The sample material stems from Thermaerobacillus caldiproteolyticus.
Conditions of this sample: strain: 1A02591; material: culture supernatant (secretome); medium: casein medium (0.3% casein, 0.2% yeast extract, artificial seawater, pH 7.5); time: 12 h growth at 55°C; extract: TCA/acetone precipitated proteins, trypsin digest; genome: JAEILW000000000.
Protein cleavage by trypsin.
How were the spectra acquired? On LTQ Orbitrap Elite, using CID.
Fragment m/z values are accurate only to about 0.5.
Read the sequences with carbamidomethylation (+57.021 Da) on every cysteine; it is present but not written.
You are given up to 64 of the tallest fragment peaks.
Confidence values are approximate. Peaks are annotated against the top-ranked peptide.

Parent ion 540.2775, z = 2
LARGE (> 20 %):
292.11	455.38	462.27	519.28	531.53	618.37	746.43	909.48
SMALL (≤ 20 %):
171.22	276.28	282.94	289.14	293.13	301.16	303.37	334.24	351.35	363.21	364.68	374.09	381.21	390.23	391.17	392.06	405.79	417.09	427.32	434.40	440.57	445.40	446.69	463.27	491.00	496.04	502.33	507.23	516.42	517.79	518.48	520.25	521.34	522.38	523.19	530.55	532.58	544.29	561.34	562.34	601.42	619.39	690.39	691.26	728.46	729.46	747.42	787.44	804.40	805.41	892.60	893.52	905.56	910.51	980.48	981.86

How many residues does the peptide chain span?
9 residues.

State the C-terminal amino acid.
Residue: arginine (R).

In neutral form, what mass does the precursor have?
1078.540 Da, calculated as (m/z − 1.00728) × 2.

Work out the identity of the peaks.
b2 171.22
y2 276.28
b3 334.24
y3 390.23
y7^2 455.38
b4 462.27
b4+i 463.27
y4-NH3 502.33
y4 519.28
y4+i 520.25
parent-H2O^2 531.53
b5-NH3 544.29
b5 561.34
b5+i 562.34
y5-NH3 601.42
y5 618.37
y5+i 619.39
b6 690.39
b6+i 691.26
y6-H2O 728.46
y6-NH3 729.46
y6 746.43
y6+i 747.42
b7-NH3 787.44
b7 804.40
b7+i 805.41
y7 909.48
y7+i 910.51
y8 980.48

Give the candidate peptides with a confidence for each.
1. VAYQVENTR	confident, 99%

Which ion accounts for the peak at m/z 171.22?
mz=171.22; ion=b2; description=the first 2 residues (VA), charge 1+

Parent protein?
DNA-directed RNA polymerase subunit alpha (HNR31_003793, A0A7V9ZA97), residues 131 to 139.

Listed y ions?
y2, y3, y4, y5, y6, y7 and y8.